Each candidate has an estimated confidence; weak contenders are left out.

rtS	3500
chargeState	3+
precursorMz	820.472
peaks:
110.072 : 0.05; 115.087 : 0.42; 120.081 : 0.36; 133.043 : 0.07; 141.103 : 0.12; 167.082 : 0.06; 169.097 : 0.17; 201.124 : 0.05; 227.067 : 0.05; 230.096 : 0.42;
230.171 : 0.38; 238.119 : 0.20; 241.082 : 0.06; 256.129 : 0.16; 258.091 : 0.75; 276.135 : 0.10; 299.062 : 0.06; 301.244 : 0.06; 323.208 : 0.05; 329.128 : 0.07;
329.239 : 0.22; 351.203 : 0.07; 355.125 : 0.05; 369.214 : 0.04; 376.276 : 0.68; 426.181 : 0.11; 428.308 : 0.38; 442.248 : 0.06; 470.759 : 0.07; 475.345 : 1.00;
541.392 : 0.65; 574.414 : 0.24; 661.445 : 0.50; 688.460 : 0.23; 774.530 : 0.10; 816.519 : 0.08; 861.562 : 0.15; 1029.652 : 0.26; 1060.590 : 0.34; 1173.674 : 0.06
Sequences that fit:
1. [TMT6plex]-VVIFQEDIPC[Carbamidomethyl]PASLSVVK[TMT6plex] | 0.99
PTMs: a TMT 6/10/11-plex tag on the N-terminus, carbamidomethylation on C10 and a TMT 6/10/11-plex tag on K18
Molecular formula: C107[13C]8H189N23[15N]2O31S
Calculated monoisotopic mass: 2458.3911 Da
Intensity explained: 89%
Cleavages seen: 14 of 17
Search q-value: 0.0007
Order not shown by the fragments: E6-D7, P9-C10, P11-A12
Ions assigned: [(376.276, "y1"), (475.345, "y2"), (574.414, "y3"), (661.445, "y4"), (774.530, "y5"), (861.562, "y6"), (1029.652, "y8"), (329.239, "b1"), (428.308, "b2"), (541.392, "b3"), (688.460, "b4"), (816.519, "b5"), (1060.590, "b7"), (1173.674, "b8"), (301.244, "a1"), (141.103, "PA-CO internal"), (169.097, "PA internal"), (201.124, "SL internal"), (230.096, "PC[Carbamidomethyl]-CO internal"), (238.119, "PAS-H2O internal"), (256.129, "PAS internal"), (258.091, "PC[Carbamidomethyl] internal"), (276.135, "FQ internal"), (329.128, "C[Carbamidomethyl]PA internal"), (369.214, "PASL internal"), (426.181, "PC[Carbamidomethyl]PA internal"), (120.081, "imm F"), (133.043, "imm C(cam)"), (230.171, "whole tag")]

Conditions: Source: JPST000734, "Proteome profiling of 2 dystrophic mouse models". Sample from Mus musculus. Sample details: strain: C57BL/6 background; material: tibialis anterior muscle; health: mixed: healthy and Duchenne muscular dystrophy models; multiplexed genotypes: wild type, mdx, mdx52 (3 mice each); fraction: IEF fraction 43. Digestion: trypsin. The spectra come from Q Exactive, and fragmentation was by HCD.